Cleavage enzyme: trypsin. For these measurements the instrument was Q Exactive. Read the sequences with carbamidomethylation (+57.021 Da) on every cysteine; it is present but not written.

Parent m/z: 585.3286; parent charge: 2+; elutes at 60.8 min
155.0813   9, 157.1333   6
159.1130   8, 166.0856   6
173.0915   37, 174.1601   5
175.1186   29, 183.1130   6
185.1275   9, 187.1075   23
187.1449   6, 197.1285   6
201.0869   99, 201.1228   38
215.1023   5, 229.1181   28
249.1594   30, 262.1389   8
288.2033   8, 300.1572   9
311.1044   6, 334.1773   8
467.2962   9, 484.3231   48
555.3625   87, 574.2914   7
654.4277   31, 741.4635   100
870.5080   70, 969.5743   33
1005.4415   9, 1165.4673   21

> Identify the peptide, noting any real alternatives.
AEVESVAPVLR
Chance of being right: 99%

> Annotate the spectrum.
159.1130 SV-CO internal, 173.0915 a2, 175.1186 y1, 187.1075 SV internal, 197.1285 PV internal, 201.0869 b2, 201.1228 EV-CO internal, 229.1181 EV internal, 288.2033 y2, 300.1572 b3, 467.2962 y4-NH3, 484.3231 y4, 555.3625 y5, 654.4277 y6, 741.4635 y7, 870.5080 y8, 969.5743 y9

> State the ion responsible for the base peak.
The peak at m/z 741.4635 is assigned to y7, which represents the last 7 residues (SVAPVLR), charge 1+.